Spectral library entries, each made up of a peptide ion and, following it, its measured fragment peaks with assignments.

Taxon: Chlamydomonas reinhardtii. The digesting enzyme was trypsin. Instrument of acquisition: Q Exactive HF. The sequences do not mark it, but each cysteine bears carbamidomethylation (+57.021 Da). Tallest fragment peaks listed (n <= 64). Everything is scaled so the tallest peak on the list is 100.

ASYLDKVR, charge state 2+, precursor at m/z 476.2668
101.072	1	?
102.055	2	?
110.072	3	?
113.071	1	?
120.081	5	?
123.081	2	?
129.103	8	?
131.082	3	a2
136.076	24	imm(Y)
141.066	1	b2-H2O
155.082	1	?
157.134	2	?
158.093	2	y1-NH3
159.077	2	b2
160.043	2	?
173.129	4	?
175.119	15	y1
178.053	5	?
194.092	1	?
197.129	2	?
199.109	5	?
201.124	3	?
210.025	18	?
215.138	1	?
223.108	9	int SY-CO
227.103	3	?
234.144	3	?
239.093	3	?
249.159	5	?
251.104	4	int SY
258.145	1	?
261.110	1	?
265.057	3	?
265.122	1	?
274.188	3	y2
278.118	1	?
292.200	3	?
299.062	1	?
304.129	8	b3-H2O
315.701	6	y5++
322.142	2	b3
329.183	1	?
339.172	1	?
343.204	1	?
359.241	2	?
368.211	1	?
388.137	1	?
393.214	3	?
395.185	3	?
397.232	11	y6++
402.284	32	y3
417.223	3	?
419.222	2	?
431.252	2	?
440.748	9	y7++
457.235	3	?
459.240	4	?
500.281	2	y4-NH3
517.311	70	y4
532.252	3	?
583.392	43	?
630.395	100	y5
793.458	65	y6
880.488	26	y7
Match probability: 99%